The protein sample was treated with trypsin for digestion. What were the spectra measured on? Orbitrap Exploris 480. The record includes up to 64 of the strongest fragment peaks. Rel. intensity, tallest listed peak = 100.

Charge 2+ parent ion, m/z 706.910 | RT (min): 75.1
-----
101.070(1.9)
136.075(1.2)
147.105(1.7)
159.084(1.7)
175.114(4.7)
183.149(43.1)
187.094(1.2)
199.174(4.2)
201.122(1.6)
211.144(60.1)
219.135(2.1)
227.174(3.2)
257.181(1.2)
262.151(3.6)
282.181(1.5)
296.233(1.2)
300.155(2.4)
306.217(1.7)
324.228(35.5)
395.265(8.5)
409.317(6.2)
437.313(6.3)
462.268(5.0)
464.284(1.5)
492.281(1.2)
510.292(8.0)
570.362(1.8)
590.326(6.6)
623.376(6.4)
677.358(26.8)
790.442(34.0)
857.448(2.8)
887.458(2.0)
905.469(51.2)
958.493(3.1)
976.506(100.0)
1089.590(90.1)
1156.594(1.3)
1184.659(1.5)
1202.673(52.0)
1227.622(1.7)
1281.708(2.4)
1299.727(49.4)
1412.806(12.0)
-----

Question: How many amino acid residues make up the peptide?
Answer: Residues: 13.

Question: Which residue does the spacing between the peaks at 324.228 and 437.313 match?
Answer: Taking the difference yields 113.085, in agreement with leucine or isoleucine (L/I), residue mass 113.084.

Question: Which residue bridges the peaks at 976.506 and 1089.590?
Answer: The distance between the peaks is 113.084, which fits the residue mass of leucine or isoleucine (L/I), 113.084.

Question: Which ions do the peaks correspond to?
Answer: 262.15 [y2 +SR], 462.27 [y4 +SI], 590.33 [y5 +Q], 677.36 [y6 +S], 790.44 [y7 +L], 905.47 [y8 +D], 976.51 [y9 +A], 1089.59 [y10 +L], 1202.67 [y11 +L], 1299.73 [y12 +P], 211.14 [b2 +IP], 324.23 [b3 +L], 437.31 [b4 +L], 623.38 [b6 +AD], 887.46 [y8-18], 958.49 [y9-18], 1184.66 [y11-18], 1281.71 [y12-18], 306.22 [b3-18], 183.15 [a2], 296.23 [a3], 409.32 [a4], 1412.81 [precursor], 201.12 [LS internal], 227.17 [LL internal], 300.16 [LAD internal], 395.27 [PLLA internal], 510.29 [PLLAD internal], 101.07 [Q immonium]

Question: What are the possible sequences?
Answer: IPLLADLSQSISR
Posterior probability: 99%

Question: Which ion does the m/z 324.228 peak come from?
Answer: The peak at m/z 324.228 comes from b3, that is, the first 3 residues (IPL), charge 1+.

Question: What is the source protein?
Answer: Peroxiredoxin-2 (EOD39_16811, A0A444V508, Acipenser ruthenus), residues 116 to 128; the same sequence is also encoded elsewhere (other genes: 1).

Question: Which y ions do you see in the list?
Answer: y2, y4, y5, y6, y7, y8, y9, y10, y11 and y12.

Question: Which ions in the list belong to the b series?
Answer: b2, b3, b4 and b6.